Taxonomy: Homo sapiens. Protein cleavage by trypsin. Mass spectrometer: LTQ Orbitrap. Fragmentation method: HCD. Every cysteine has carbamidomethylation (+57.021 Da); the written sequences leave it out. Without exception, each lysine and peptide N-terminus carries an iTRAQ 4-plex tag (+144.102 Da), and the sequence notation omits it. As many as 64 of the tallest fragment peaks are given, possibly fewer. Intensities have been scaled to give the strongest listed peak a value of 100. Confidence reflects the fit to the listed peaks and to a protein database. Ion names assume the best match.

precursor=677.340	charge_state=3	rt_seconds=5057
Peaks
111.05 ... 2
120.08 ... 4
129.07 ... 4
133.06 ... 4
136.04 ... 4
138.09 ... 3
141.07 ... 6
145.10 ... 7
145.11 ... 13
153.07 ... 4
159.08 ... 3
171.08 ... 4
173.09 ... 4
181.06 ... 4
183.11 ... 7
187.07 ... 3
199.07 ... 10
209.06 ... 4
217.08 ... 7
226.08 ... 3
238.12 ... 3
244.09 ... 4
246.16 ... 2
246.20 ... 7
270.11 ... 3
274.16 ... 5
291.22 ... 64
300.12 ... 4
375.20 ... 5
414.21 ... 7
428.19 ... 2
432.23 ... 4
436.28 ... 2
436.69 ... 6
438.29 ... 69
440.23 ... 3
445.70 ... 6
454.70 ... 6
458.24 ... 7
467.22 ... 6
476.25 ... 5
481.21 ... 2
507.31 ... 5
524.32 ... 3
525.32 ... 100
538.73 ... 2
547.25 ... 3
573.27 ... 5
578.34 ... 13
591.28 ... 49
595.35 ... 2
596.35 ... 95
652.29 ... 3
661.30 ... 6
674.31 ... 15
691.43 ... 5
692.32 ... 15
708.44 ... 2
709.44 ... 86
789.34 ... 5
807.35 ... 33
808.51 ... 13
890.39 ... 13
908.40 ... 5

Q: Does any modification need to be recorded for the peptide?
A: Negative.

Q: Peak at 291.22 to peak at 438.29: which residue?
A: The observed gap, 147.07, agrees with the residue mass of phenylalanine (F), 147.07.

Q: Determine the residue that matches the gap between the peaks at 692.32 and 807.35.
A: The distance between the peaks is 115.03, which fits the residue mass of aspartate (D), 115.03.

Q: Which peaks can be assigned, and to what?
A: {"imm. F": 120.08, "int AS-H2O": 141.07, "int TA-CO": 145.10, "int AS": 159.08, "int TA": 173.09, "int AD": 187.07, "int TD-H2O": 199.07, "int TD": 217.08, "int DQ": 244.09, "a1": 246.16, "b1": 274.16, "y1": 291.22, "b2": 375.20, "y2": 438.29, "b3-H2O": 458.24, "b3": 476.25, "y3-H2O": 507.31, "y3": 525.32, "b4-H2O": 573.27, "y4-H2O": 578.34, "b4": 591.28, "y4": 596.35, "b5-H2O": 674.31, "y5-H2O": 691.43, "b5": 692.32, "y5": 709.44, "b6-H2O": 789.34, "b6": 807.35, "y6": 808.51, "b7-H2O": 890.39, "b7": 908.40}

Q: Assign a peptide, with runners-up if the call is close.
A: ETTDTDTADQVIASFK (90%)

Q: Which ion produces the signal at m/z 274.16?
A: Identity of m/z 274.16: b1 - the first residue (E), charge 1+.

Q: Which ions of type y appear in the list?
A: y1, y2, y3, y4, y5 and y6.